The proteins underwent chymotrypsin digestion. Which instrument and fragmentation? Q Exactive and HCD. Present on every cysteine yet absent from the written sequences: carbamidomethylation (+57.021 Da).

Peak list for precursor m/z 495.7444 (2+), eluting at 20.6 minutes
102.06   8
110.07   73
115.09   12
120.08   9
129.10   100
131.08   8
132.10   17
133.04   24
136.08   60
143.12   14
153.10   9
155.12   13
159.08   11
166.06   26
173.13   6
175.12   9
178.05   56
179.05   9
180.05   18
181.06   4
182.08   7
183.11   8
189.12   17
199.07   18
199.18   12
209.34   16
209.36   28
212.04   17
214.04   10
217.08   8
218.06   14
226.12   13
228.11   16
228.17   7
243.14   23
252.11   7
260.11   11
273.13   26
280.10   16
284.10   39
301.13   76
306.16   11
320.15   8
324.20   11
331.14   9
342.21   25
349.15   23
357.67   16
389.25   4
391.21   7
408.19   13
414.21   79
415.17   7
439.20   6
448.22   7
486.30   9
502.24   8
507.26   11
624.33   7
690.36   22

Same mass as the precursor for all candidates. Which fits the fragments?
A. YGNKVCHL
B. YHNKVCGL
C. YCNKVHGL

Which one? B, YHNKVCGL.

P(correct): 0.99
Fragment assignments: [(132.10, "y1+"), (189.12, "y2+"), (349.15, "y3+"), (448.22, "y4+"), (690.36, "y6+"), (414.21, "y7++"), (301.13, "b2+"), (415.17, "b3+"), (331.14, "y3-H2O+"), (624.33, "b5-H2O+"), (273.13, "a2+"), (342.21, "int NKV"), (502.24, "int NKVC"), (110.07, "imm(H)"), (133.04, "imm(C(cam))"), (136.08, "imm(Y)")]